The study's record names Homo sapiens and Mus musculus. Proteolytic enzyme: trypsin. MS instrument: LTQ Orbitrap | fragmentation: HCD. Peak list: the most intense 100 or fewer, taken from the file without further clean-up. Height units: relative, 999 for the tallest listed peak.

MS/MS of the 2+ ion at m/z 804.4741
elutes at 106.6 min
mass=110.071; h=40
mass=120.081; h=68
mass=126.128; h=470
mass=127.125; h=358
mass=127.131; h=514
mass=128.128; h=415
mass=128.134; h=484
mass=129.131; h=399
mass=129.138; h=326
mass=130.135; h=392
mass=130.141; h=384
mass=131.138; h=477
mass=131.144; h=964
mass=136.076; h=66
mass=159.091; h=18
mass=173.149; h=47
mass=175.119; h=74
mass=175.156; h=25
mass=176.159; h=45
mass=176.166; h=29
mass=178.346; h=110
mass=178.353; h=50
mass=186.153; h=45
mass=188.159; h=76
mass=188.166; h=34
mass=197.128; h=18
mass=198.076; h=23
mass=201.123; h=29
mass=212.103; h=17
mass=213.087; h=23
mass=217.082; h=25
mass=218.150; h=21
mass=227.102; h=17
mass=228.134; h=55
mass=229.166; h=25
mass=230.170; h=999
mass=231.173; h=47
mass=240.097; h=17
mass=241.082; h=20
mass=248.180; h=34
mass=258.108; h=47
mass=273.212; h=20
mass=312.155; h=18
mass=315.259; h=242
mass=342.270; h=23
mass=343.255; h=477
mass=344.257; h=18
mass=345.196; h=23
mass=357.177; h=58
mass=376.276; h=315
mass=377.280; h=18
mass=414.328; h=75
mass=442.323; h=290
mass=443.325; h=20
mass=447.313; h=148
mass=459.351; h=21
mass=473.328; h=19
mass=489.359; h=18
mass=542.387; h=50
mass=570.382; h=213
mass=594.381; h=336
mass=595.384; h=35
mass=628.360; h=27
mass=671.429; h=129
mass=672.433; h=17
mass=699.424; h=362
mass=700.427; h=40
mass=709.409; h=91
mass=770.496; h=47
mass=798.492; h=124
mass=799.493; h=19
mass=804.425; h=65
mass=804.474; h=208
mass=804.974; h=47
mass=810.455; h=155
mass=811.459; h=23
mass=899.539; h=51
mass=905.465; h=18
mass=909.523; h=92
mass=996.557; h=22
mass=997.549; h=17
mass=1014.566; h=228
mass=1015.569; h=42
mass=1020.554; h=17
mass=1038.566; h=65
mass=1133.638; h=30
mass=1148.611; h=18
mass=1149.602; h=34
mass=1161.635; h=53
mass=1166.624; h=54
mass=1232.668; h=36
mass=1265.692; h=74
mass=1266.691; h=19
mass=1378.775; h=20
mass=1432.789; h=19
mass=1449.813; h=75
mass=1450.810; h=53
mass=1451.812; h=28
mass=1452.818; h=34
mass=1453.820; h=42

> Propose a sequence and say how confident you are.
[TMT6plex]-LVQEVTDFAK[TMT6plex], 0.99

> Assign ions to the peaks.
120.081: immonium F; 126.128: reporter; 127.125: reporter; 127.131: reporter; 128.128: reporter; 128.134: reporter; 129.131: reporter; 129.138: reporter; 130.135: reporter; 130.141: reporter; 131.138: reporter; 131.144: reporter; 201.123: int. VT; 217.082: int. TD; 228.134: int. VQ; 230.170: whole tag; 231.173: whole tag M+1; 240.097: int. QE-H2O; 258.108: int. QE; 315.259: a1; 343.255: b1; 344.257: b1 M+1; 357.177: int. VQE; 376.276: y1; 377.280: y1 M+1; 414.328: a2; 442.323: b2; 443.325: b2 M+1; 447.313: y2; 542.387: a3; 570.382: b3; 594.381: y3; 595.384: y3 M+1; 671.429: a4; 672.433: a4 M+1; 699.424: b4; 700.427: b4 M+1; 709.409: y4; 770.496: a5; 798.492: b5; 799.493: b5 M+1; 804.474: prec 2+; 804.974: prec 2+ M+1; 810.455: y5; 811.459: y5 M+1; 899.539: b6; 909.523: y6; 996.557: b7-H2O; 1014.566: b7; 1015.569: b7 M+1; 1020.554: y7-H2O; 1038.566: y7; 1133.638: a8; 1148.611: y8-H2O; 1149.602: y8-NH3; 1161.635: b8; 1166.624: y8; 1232.668: b9; 1265.692: y9; 1266.691: y9 M+1

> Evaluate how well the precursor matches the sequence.
The error is 0.0 ppm relative to the theoretical m/z of 804.4741.

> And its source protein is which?
Albumin (Alb, P07724, Mus musculus), residues 66 to 75.

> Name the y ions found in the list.
y1, y2, y3, y4, y5, y6, y7, y8 and y9.

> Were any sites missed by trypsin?
Count: 0.